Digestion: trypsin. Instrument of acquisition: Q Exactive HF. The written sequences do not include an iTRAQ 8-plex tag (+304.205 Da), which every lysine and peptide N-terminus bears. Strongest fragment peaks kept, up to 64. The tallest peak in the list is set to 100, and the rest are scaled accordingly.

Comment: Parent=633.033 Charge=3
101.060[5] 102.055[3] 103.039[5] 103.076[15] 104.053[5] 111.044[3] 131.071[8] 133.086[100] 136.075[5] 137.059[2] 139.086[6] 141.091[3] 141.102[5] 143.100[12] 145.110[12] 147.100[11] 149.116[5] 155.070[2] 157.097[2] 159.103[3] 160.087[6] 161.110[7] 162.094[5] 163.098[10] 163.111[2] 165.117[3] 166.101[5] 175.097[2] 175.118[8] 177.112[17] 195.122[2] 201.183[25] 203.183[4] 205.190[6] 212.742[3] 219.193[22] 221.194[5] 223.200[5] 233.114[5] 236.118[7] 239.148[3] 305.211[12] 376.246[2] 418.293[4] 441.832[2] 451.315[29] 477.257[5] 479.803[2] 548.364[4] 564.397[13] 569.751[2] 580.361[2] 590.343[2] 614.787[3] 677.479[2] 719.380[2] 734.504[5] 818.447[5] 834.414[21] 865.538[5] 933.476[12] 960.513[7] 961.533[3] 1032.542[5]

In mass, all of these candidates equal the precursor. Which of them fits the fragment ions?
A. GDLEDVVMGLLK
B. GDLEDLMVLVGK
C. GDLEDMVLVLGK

Option A, GDLEDVVMGLLK.

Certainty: 99%
Assigned peaks: 102.055 -> imm(E), 104.053 -> imm(M), 305.211 -> cleaved tag, 451.315 -> y1, 477.257 -> b2, 564.397 -> y2, 590.343 -> b3, 677.479 -> y3, 719.380 -> b4, 734.504 -> y4, 834.414 -> b5, 865.538 -> y5, 933.476 -> b6, 1032.542 -> b7